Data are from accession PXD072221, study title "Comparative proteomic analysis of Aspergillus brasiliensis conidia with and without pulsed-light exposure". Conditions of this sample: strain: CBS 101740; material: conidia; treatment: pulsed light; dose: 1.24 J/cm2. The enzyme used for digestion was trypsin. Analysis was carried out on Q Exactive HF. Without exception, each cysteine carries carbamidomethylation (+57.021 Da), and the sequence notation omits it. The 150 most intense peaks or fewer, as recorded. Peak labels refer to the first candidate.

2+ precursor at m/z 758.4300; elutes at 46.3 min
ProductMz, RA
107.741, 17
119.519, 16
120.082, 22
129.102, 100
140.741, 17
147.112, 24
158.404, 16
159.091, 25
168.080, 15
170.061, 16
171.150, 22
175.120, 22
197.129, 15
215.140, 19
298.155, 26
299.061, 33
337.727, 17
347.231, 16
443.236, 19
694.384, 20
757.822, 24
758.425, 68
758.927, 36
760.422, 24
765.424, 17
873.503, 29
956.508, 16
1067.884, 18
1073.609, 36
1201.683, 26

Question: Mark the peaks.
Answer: 129.102 y1-H2O, 758.425 parent(2+), 1073.609 y10, 758.927 parent(2+) isotope, 873.503 y8, 1201.683 y11, 298.155 b2-NH3, 159.091 imm(W), 147.112 y1, 760.422 y7, 694.384 y12(2+), 443.236 b3, 347.231 y3, 956.508 b8

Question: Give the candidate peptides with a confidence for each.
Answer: KWQSLIEANVTVK
Match probability: 99%

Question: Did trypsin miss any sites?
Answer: Yes: after K1 (1 in all).